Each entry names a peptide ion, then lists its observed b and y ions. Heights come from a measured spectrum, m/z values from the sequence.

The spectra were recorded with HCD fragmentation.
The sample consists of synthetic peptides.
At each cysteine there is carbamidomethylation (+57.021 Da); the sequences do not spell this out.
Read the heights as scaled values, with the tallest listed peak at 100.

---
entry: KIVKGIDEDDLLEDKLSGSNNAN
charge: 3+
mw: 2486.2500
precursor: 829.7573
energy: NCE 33
peaks:
  133.061: 100  # y1
  204.098: 39  # y2
  242.186: 13  # b2
  318.141: 7  # y3
  341.255: 43  # b3
  377.745: 3  # b7^2
  432.184: 2  # y4
  442.266: 2  # b8^2
  469.350: 22  # b4
  499.779: 9  # b9^2
  519.216: 2  # y5
  526.371: 9  # b5
  557.293: 86  # b10^2
  576.237: 3  # y6
  613.835: 32  # b11^2
  639.455: 17  # b6
  663.269: 5  # y7
  670.377: 11  # b12^2
  734.898: 5  # b13^2
  754.482: 15  # b7
  776.353: 3  # y8
  792.412: 9  # b14^2
  856.459: 5  # b15^2
  913.001: 11  # b16^2
  956.517: 9  # b17^2
  985.028: 4  # b18^2
  998.552: 9  # b9
  1028.544: 7  # b19^2
  1085.566: 16  # b20^2
  1113.579: 33  # b10
  1142.587: 6  # b21^2
  1148.518: 6  # y11
  1226.663: 23  # b11
  1261.602: 2  # y12
  1339.747: 5  # b12

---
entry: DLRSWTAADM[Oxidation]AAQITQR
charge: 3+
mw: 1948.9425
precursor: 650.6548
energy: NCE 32
peaks:
  175.119: 26  # y1
  202.616: 1  # y3^2
  229.118: 3  # b2
  303.178: 15  # y2
  323.188: 2  # y5^2
  358.706: 2  # y6^2
  380.193: 3  # b6^2
  385.219: 8  # b3
  394.225: 1  # y7^2
  404.225: 60  # y3
  415.711: 10  # b7^2
  451.230: 8  # b8^2
  467.742: 3  # y8^2
  472.251: 3  # b4
  508.743: 26  # b9^2
  517.309: 59  # y4
  582.261: 20  # b10^2
  617.780: 7  # b11^2
  645.368: 100  # y5
  653.298: 4  # b12^2
  658.331: 16  # b5
  716.405: 84  # y6
  759.378: 24  # b6
  787.442: 56  # y7
  830.416: 39  # b7
  901.453: 30  # b8
  934.477: 6  # y8
  1016.480: 45  # b9
  1049.504: 6  # y9
  1120.542: 2  # y10
  1163.515: 6  # b10
  1234.552: 4  # b11
  1305.589: 4  # b12
  1433.648: 2  # b13

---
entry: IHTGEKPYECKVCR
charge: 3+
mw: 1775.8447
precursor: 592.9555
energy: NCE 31
peaks:
  175.119: 5  # y1
  251.150: 61  # b2
  281.660: 1  # y4^2
  335.150: 3  # y2
  352.198: 7  # b3
  361.675: 8  # y5^2
  434.218: 8  # y3
  507.728: 2  # y7^2
  538.262: 2  # b5
  556.255: 22  # y8^2
  562.313: 4  # y4
  620.302: 12  # y9^2
  666.357: 1  # b6
  684.824: 3  # y10^2
  713.334: 23  # y11^2
  722.344: 12  # y5
  763.858: 100  # y12^2
  832.388: 4  # y13^2
  851.386: 8  # y6
  1014.450: 5  # y7
  1111.502: 33  # y8
  1239.597: 1  # y9

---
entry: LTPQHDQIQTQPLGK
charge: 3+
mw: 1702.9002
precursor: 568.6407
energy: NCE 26
peaks:
  147.113: 1  # y1
  204.134: 3  # y2
  207.639: 1  # y4^2
  215.139: 22  # b2
  317.218: 1  # y3
  322.192: 1  # y6^2
  386.222: 1  # y7^2
  410.701: 1  # b7^2
  414.271: 12  # y4
  440.250: 1  # b4
  442.764: 1  # y8^2
  467.243: 1  # b8^2
  506.793: 1  # y9^2
  531.272: 1  # b9^2
  542.330: 2  # y5
  564.306: 1  # y10^2
  632.836: 8  # y11^2
  643.377: 10  # y6
  645.826: 1  # b11^2
  692.336: 1  # b6
  694.352: 1  # b12^2
  696.865: 1  # y12^2
  745.392: 100  # y13^2
  771.436: 8  # y7
  779.405: 1  # b14^2
  795.915: 7  # y14^2
  820.395: 2  # b7
  884.520: 2  # y8
  933.479: 1  # b8
  1012.579: 1  # y9
  1061.537: 1  # b9
  1127.605: 1  # y10
  1264.664: 2  # y11

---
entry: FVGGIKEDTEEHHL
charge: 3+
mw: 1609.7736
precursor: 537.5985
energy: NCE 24
peaks:
  132.102: 1  # y1
  203.614: 1  # y3^2
  247.144: 17  # b2
  268.135: 1  # y4^2
  269.161: 3  # y2
  304.166: 1  # b3
  332.656: 1  # y5^2
  361.187: 1  # b4
  383.180: 2  # y6^2
  406.220: 1  # y3
  423.721: 1  # b8^2
  440.693: 1  # y7^2
  505.215: 1  # y8^2
  535.262: 2  # y4
  538.767: 1  # b10^2
  569.262: 2  # y9^2
  603.288: 1  # b11^2
  625.804: 1  # y10^2
  654.315: 3  # y11^2
  664.305: 1  # y5
  671.817: 1  # b12^2
  682.826: 100  # y12^2
  731.409: 1  # b7
  732.360: 9  # y13^2
  740.347: 1  # b13^2
  765.353: 1  # y6
  846.436: 1  # b8
  880.380: 1  # y7
  947.483: 1  # b9
  1009.422: 1  # y8
  1076.526: 1  # b10
  1137.517: 1  # y9
  1205.568: 1  # b11

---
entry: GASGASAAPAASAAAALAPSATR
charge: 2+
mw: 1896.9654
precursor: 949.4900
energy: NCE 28
peaks:
  175.119: 3  # y1
  216.098: 4  # b3
  273.119: 3  # b4
  344.156: 9  # b5
  431.188: 4  # b6
  502.226: 10  # b7
  531.289: 23  # y5
  573.263: 19  # b8
  602.326: 15  # y6
  663.362: 6  # y15^2
  670.315: 2  # b9
  698.881: 2  # y16^2
  715.410: 5  # y7
  786.447: 8  # y8
  812.390: 4  # b11
  857.484: 7  # y9
  928.521: 8  # y10
  999.558: 6  # y11
  1041.496: 2  # b14
  1086.590: 15  # y12
  1112.533: 2  # b15
  1157.627: 7  # y13
  1296.654: 2  # b17
  1325.717: 100  # y15
  1396.754: 22  # y16
  1467.791: 7  # y17
  1554.823: 5  # y18

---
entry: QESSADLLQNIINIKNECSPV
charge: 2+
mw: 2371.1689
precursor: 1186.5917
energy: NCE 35
peaks:
  215.139: 100  # y2
  258.108: 27  # b2
  302.171: 13  # y3
  345.140: 11  # b3
  503.210: 4  # b5
  587.300: 6  # y10^2
  618.237: 11  # b6
  731.321: 12  # b7
  833.382: 47  # y7
  844.405: 7  # b8
  946.466: 9  # y8
  972.463: 4  # b9
  1060.509: 12  # y9
  1173.593: 11  # y10